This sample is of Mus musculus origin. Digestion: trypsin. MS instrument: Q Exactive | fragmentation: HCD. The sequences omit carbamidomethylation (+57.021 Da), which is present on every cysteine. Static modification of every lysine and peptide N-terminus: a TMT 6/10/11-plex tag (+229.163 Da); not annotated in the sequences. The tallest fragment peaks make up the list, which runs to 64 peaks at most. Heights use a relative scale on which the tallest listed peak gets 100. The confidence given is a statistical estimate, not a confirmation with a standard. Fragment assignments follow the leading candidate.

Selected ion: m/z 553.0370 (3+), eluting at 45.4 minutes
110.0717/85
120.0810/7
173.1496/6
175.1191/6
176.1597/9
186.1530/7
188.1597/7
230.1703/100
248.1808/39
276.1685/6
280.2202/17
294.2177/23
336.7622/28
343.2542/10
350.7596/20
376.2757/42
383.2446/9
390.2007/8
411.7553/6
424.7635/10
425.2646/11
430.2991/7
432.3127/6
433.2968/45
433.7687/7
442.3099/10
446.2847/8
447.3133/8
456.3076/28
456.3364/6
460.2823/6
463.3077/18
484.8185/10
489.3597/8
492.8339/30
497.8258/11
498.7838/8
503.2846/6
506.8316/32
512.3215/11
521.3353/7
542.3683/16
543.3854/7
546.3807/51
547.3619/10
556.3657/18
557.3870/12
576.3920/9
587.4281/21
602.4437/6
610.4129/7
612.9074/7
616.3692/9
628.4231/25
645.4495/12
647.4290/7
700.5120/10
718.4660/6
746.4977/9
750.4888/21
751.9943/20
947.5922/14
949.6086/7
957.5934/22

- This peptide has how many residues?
  A total of 9 residues.

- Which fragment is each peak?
  230.1703 -> tag ion, 294.2177 -> b1++, 350.7596 -> b2++, 376.2757 -> y1, 433.2968 -> y2, 456.3076 -> b4++, 497.8258 -> b5-H2O++, 506.8316 -> b5++, 546.3807 -> y3, 547.3619 -> prec-NH3+++, 556.3657 -> b6++, 587.4281 -> b1, 612.9074 -> b7++, 628.4231 -> y4-NH3, 645.4495 -> y4, 700.5120 -> b2, 746.4977 -> y5, 957.5934 -> y7

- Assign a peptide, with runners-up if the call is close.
  #1 KLPNTVLGK - firm

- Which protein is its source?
  EH domain-containing protein 1 (Ehd1, Q9WVK4), residues 475 to 483.

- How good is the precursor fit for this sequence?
  The calculated value is m/z 553.0375, and the resulting error is -0.9 ppm.

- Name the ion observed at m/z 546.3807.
  That's y3 at m/z 546.3807, in other words the last 3 residues (LGK), charge 1+.

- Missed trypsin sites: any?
  Missed cleavages: 1; C-terminal to K1.